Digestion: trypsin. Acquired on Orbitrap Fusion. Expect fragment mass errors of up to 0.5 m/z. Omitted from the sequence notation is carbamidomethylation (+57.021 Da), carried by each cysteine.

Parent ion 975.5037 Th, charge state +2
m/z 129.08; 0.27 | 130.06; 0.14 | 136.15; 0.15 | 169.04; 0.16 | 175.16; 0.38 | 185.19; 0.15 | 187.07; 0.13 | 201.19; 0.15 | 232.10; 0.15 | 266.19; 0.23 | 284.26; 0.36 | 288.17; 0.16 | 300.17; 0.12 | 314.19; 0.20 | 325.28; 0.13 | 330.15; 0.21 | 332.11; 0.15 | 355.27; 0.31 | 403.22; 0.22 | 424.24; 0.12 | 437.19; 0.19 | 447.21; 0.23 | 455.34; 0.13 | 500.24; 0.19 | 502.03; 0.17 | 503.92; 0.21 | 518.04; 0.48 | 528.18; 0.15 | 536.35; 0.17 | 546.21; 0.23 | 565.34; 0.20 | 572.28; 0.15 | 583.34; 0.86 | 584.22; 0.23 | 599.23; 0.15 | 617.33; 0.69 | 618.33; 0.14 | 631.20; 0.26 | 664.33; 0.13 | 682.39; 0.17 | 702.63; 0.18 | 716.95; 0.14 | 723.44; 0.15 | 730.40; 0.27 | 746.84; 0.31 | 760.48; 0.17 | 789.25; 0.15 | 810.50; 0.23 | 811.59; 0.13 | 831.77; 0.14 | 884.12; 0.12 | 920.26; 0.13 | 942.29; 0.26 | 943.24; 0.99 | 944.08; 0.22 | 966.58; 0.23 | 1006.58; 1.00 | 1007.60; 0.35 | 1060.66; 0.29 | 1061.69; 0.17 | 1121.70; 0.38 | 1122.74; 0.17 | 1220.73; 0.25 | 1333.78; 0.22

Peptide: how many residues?
Number of residues: 18.

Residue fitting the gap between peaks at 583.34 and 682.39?
The two peaks differ by 99.05; this matches valine (V), residue mass 99.07.

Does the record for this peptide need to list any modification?
No modification to report.

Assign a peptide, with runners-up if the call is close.
VDDTDAIVDPVKVPMAHK
Assignment confidence: 99%
Other candidates: none found

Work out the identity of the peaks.
y9 1006.58 | y5 583.34 | b6 617.33 | y10 1121.70 | y2 284.26 | y9 isotope 1007.60 | y3 355.27 | y1-H2O 129.08 | b7 730.40 | y11 1220.73 | b5 546.21 | y2-H2O 266.19 | y5 isotope 584.22 | p-H2O 2+ 966.58 | y7 810.50 | a4 403.22 | y12 1333.78 | y9 2+ 503.92 | b3 330.15 | y5-H2O 565.34 | y14 2+ 760.48 | y6 682.39 | y10 isotope 1122.74 | b5-H2O 528.18 | b6-H2O 599.23 | b6 isotope 618.33 | y6-H2O 664.33 | a2 187.07 | y7 isotope 811.59

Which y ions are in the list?
y2, y3, y5, y6, y7, y9, y10, y11, y12 and y14.

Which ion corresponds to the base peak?
The peak at m/z 1006.58 is y9: the last 9 residues (PVKVPMAHK), charge 1+.

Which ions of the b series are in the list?
b3, b5, b6 and b7.

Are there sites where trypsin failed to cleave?
Cleavage did not occur after K12; the total is 1.